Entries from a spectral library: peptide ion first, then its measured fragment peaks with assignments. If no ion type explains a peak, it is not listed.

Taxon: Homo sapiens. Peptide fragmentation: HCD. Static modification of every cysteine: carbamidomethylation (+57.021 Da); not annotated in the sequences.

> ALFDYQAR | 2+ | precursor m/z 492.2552
* 120.082 [39] "immonium F"
* 136.076 [13] "immonium Y"
* 157.135 [81] "a2"
* 175.120 [17] "y1"
* 185.129 [54] "b2"
* 235.109 [5] "internal FD-CO"
* 246.156 [4] "y2"
* 263.104 [7] "internal FD"
* 374.216 [7] "y3"
* 537.283 [67] "y4"
* 652.309 [61] "y5"
* 799.378 [100] "y6"
Posterior probability: 0.99

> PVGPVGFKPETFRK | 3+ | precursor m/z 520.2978
* 120.081 [24] "immonium F"
* 129.103 [100] "y1-H2O"
* 130.087 [5] "y1-NH3"
* 147.113 [9] "y1"
* 169.134 [87] "a2"
* 197.129 [25] "b2"
* 226.155 [11] "a3"
* 236.139 [3] "b3-H2O"
* 254.151 [18] "b3"
* 276.171 [4] "y4^2"
* 311.171 [5] "internal GPVG"
* 373.223 [3] "internal FKP"
* 430.245 [9] "internal GFKP"
* 551.332 [9] "y4"
* 680.373 [5] "y5"
* 681.881 [5] "y12^2"
* 760.400 [3] "y6-NH3"
* 777.427 [56] "y6"
* 905.522 [10] "y7"
* 1052.588 [4] "y8"
Posterior probability: 0.99

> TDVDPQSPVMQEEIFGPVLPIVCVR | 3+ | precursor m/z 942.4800
* 101.071 [6] "immonium Q"
* 120.081 [38] "immonium F"
* 175.119 [20] "y1"
* 217.082 [16] "b2"
* 254.150 [11] "internal GPV"
* 284.160 [5] "internal SPV"
* 310.213 [15] "internal PVL"
* 313.150 [21] "internal PQS"
* 328.169 [4] "internal PVM"
* 372.214 [5] "y6^2"
* 389.149 [6] "internal MQE"
* 417.192 [6] "y3-NH3"
* 431.177 [11] "b4"
* 456.228 [6] "internal PVMQ"
* 470.243 [6] "internal PIVC"
* 509.273 [10] "internal PQSPV"
* 533.285 [17] "y4"
* 585.269 [10] "internal PVMQE"
* 646.376 [6] "y5"
* 656.284 [5] "b6"
* 714.308 [18] "internal PVMQEE"
* 726.399 [6] "y6-NH3"
* 743.318 [11] "b7"
* 743.426 [100] "y6"
* 856.505 [30] "y7"
* 955.572 [5] "y8"
* 1052.632 [42] "y9"
* 1109.654 [49] "y10"
* 1256.722 [26] "y11"
Posterior probability: 0.99